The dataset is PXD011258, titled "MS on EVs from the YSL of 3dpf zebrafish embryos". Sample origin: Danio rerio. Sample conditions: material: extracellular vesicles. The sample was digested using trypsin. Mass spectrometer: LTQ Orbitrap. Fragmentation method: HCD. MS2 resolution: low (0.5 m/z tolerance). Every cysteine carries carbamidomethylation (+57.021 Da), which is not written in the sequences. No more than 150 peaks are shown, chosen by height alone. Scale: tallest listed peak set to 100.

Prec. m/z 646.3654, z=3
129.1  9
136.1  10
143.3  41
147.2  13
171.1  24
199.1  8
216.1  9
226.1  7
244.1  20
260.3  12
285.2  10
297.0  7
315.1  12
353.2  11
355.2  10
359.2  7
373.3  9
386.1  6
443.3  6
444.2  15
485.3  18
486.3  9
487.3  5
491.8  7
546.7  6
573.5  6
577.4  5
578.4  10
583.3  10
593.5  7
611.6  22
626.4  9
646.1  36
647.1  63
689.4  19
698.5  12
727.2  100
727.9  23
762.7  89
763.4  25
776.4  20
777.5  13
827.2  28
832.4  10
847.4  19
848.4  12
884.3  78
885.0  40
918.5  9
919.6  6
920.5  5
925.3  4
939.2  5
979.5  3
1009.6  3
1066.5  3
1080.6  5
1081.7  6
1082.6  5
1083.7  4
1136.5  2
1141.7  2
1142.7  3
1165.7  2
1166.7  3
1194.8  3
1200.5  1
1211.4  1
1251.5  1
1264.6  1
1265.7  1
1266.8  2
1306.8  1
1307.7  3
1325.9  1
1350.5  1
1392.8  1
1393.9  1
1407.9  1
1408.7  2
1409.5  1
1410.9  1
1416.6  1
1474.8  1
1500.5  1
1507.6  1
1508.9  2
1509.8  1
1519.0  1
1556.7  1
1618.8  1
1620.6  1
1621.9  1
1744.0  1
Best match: AVNEAGASRPSVTAGPIVIK
Probability: 0.99
Modified residues: none
Molecular formula: C84H145N25O27
Monoisotopic mass: 1936.0742 Da
Intensity explained: 46%
Cleavages seen: 10 of 19
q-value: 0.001
Protein match: Titin isoform X1 (ttn.2, A0AC58GHF7)
Protein positions: 14789-14808
Taxon: Danio rerio
Neutral mass: 1936.074 Da
Labelled peaks: y1-H2O+ = 129.1, a2+ = 143.3, y1+ = 147.2, b2+ = 171.1, y2+ = 260.3, b3+ = 285.2, y3+ = 359.2, b5+ = 485.3, y6+ = 626.4, y14-H2O++ = 689.4, y14++ = 698.5, y15++ = 727.2, y16++ = 762.7, y17++ = 827.2, y18++ = 884.3, y11+ = 1081.7, y11+ isotope = 1082.6, y13-NH3+ = 1307.7